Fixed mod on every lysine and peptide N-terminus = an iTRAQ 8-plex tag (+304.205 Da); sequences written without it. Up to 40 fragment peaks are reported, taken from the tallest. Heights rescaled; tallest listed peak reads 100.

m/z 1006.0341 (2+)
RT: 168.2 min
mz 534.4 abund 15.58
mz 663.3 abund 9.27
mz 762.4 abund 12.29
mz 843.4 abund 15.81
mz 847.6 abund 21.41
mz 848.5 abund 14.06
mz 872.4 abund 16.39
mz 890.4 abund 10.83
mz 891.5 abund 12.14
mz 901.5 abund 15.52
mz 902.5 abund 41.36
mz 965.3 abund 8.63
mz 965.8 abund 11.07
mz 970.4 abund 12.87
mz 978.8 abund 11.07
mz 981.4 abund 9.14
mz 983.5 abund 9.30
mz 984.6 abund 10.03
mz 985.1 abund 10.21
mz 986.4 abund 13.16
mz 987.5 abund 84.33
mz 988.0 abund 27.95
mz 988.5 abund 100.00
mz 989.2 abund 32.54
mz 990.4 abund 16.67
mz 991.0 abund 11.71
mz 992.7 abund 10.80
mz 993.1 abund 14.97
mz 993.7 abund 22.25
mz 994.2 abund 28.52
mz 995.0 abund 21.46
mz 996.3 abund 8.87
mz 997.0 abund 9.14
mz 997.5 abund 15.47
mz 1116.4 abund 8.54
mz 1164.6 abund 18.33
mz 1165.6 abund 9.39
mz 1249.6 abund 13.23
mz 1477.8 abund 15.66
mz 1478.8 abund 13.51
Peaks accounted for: b(2) (534.4), b(3) (663.3), b(4) (762.4), y(7) (847.6), y(7) 13C (848.5), parent-H2O²⁺ (997.0), b(8) (1164.6), b(8) 13C (1165.6), y(11) (1249.6), y(13) (1477.8), y(13) 13C (1478.8)
Peptide call: NDEVSSLDAFLDLIR 90%
Modified residues: only the fixed ones | Matched intensity: 20% | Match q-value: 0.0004 | Protein: Excitatory amino acid transporter 2 (SLC1A2, P43004) | Residues: 159-173 | Species: Homo sapiens | Precursor neutral mass: 2010.054 Da | Order not shown by the fragments: N1-D2, S5-D8, A9-R15

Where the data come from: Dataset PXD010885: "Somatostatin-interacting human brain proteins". The sample was sourced from Homo sapiens. The sample: material: brain frontal lobe extract; clinical group: non-dementia postmortem; extract: streptavidin affinity capture eluate with biotinylated somatostatin peptide baits; mixed baits: SST28, SST14, SST14Δ7–10 control. Proteins were cut into peptides with trypsin. The instrument in this experiment was Orbitrap Fusion ETD; ions were fragmented by CID. Fragment tolerance: 0.5 m/z.